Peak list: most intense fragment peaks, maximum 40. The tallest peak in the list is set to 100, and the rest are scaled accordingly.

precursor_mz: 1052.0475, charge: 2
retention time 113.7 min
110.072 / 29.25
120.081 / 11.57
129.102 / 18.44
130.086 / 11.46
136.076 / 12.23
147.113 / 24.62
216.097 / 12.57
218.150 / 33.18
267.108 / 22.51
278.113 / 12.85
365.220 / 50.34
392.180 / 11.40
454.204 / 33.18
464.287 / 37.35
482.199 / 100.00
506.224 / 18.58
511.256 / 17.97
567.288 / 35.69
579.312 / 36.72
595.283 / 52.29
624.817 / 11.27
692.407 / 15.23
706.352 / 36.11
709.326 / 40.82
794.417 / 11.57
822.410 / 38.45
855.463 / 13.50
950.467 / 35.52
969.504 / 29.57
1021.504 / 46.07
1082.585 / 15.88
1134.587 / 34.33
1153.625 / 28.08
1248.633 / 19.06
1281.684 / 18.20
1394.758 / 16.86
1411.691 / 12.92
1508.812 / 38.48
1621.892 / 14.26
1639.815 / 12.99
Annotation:
H immonium	110.072
F immonium	120.081
y1-H2O	129.102
y1-NH3	130.086
Y immonium	136.076
y1	147.113
b2	216.097
y2	218.150
int. EH	267.108
int. NY	278.113
y3	365.220
int. YID	392.180
a4	454.204
y4	464.287
b4	482.199
int. NYID	506.224
b9++	511.256
a5	567.288
y5	579.312
b5	595.283
b11++	624.817
b12++	706.352
b6	709.326
a7	794.417
b7	822.410
y7	855.463
b8	950.467
y8	969.504
b9	1021.504
y9	1082.585
b10	1134.587
y10	1153.625
b11	1248.633
y11	1281.684
y12	1394.758
b12	1411.691
y13	1508.812
y14	1621.892
b14	1639.815
Proposed sequence: SQEHINLQAINYIDVFAK, probability 99%
Monoisotopic mass: 2102.0797 Da | Intensity explained: 99% | Bonds covered: 15 of 17 | Measured neutral mass: 2102.080 Da | Residues the ladder does not order: S1-Q2, E3-H4

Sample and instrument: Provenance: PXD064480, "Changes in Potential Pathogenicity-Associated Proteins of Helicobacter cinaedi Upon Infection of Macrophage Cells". The analysed material came from Helicobacter cinaedi CCUG 18818 = ATCC BAA-847. Conditions of this sample: strain: ATCC BAA-847. Digestion enzyme: trypsin. The data come from Q Exactive HF.